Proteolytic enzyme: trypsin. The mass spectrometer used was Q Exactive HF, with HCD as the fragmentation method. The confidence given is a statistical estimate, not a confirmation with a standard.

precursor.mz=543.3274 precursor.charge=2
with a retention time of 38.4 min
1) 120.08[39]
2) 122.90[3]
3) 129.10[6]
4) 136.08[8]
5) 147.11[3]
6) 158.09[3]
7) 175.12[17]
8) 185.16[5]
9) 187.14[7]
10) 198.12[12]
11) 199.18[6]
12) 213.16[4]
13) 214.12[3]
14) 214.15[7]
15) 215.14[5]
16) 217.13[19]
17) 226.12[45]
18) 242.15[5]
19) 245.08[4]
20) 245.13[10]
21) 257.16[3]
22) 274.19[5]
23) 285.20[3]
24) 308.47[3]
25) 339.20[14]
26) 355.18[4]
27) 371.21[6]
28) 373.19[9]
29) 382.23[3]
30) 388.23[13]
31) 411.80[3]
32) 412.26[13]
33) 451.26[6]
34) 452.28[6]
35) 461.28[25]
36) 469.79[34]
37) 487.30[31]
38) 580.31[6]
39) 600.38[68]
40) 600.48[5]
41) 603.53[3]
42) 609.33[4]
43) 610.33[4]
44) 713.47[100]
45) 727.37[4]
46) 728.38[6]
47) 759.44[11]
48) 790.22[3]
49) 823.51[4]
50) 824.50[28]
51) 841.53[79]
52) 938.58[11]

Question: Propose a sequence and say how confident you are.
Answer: FPQLLVNVR
Chance of being right: 99%
Close rivals: none

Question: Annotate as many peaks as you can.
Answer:
175.12,y1 +R
274.19,y2 +V
388.23,y3 +N
487.30,y4 +V
600.38,y5 +L
713.47,y6 +L
841.53,y7 +Q
938.58,y8 +P
469.79,y8 2+
245.13,b2 +FP
373.19,b3 +Q
158.09,y1-NH3
257.16,y2-NH3
371.21,y3-NH3
824.50,y7-NH3
461.28,y8-NH3 2+
355.18,b3-H2O
217.13,a2
185.16,int. LV-CO
198.12,int. PQ-CO
213.16,int. LV
214.12,int. VN
214.15,int. QL-CO
226.12,int. PQ
242.15,int. QL
339.20,int. PQL
120.08,imm. F

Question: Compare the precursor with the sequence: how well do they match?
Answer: The expected m/z is 543.3269, making the error +0.9 ppm.

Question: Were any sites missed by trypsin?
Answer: Zero.

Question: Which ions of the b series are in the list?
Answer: b2 and b3.

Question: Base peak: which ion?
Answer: m/z 713.47 is identified as y6, representing the last 6 residues (LLVNVR), charge 1+.